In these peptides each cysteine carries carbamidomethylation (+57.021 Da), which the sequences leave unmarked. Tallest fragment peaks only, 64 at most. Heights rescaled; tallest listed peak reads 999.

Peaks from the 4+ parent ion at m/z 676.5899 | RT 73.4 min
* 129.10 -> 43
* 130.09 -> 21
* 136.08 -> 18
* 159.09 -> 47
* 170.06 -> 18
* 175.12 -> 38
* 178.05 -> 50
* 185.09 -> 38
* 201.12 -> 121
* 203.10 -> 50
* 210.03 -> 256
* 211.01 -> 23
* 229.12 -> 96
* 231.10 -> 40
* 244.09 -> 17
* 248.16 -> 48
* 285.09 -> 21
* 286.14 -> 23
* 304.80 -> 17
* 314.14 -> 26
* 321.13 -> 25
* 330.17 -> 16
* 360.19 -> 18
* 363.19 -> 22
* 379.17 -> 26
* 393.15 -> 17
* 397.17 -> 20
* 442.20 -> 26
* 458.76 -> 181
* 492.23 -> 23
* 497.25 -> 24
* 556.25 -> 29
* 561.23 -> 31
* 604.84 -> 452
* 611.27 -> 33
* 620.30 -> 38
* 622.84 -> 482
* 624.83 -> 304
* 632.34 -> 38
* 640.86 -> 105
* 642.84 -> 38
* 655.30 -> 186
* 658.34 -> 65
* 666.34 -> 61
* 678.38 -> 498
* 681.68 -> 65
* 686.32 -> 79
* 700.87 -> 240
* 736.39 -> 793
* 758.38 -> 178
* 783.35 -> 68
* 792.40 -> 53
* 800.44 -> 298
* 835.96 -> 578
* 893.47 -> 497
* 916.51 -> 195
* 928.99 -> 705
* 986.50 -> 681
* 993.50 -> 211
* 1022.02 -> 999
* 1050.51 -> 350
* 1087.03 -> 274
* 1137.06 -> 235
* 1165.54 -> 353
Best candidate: VETTTEADADAKAVQAADAGRAW[+15.9949]LAR
How sure: medium
Also possible: n/a
Measured neutral mass: 2702.330 Da
Ions assigned: y1 = 175.12; y8 = 916.51; y8^2 = 458.76; y13^2 = 700.87; y14^2 = 736.39; y15^2 = 800.44; y16^2 = 835.96; y17^2 = 893.47; y18^2 = 928.99; y19^2 = 986.50; y20^2 = 1022.02; y20^3 = 681.68; y22^2 = 1137.06; y22^3 = 758.38; b2 = 229.12; b3 = 330.17; a2 = 201.12; internal TT-H2O = 185.09; internal TT = 203.10; internal ET = 231.10; internal DAG = 244.09; immonium W = 159.09

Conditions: Organism of origin: Chlamydomonas reinhardtii. Lipid droplets were isolated from nitrogen-starved Chlamydomonas reinhardtii wild type and two abhd1 insertional knockout mutants. Label-free proteomics compares the LD protein composition between the mutants and wild type, with three replicates each. Lipid droplets isolated by sucrose gradient flotation from French-press lysed N-starved cells, detergent and salt washed, trypsin digested, nanoLC-MS/MS on Q Exactive HF, label-free. Recorded for this sample: material: isolated lipid droplets; treatment: nitrogen starvation; genotype: abhd1-1 knockout. The proteins were cleaved with trypsin. Instrument | Q Exactive HF.